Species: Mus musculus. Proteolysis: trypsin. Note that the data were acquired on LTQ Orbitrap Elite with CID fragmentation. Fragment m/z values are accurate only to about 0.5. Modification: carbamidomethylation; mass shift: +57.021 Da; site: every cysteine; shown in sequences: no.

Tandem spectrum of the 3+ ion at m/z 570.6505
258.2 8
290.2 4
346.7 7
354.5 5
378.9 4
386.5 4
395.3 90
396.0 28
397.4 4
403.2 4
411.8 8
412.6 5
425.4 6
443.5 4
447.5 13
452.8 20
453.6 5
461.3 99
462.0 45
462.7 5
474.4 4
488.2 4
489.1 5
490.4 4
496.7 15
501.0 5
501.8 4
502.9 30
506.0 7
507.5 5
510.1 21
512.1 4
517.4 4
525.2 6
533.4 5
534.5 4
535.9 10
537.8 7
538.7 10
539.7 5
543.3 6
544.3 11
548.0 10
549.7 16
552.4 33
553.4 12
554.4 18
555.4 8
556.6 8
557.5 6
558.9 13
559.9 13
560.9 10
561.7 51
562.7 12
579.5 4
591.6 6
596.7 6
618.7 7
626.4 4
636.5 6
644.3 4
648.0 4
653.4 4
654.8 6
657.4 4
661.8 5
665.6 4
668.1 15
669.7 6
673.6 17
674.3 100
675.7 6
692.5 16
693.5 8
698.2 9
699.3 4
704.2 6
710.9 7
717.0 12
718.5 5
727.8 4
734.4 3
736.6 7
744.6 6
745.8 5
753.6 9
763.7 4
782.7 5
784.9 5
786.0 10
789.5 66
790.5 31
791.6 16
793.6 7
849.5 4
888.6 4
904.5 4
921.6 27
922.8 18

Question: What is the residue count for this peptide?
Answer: The peptide is 14 residues long.

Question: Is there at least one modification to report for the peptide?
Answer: Negative.

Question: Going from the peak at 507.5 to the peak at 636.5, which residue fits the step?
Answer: The spacing of 129.0 matches glutamate (E), whose residue mass is 129.0.

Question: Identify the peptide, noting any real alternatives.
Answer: KKIHEWVPPSTPYK [0.95]

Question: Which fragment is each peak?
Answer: 461.3: b7++ | 395.3: y7++ | 789.5: y7 | 790.5: y7 isotope | 921.6: b7 | 510.1: b8++ | 922.8: b7 isotope | 692.5: y6 | 411.8: b6++ | 693.5: y6 isotope | 636.5: b5 | 507.5: b4 | 888.6: y8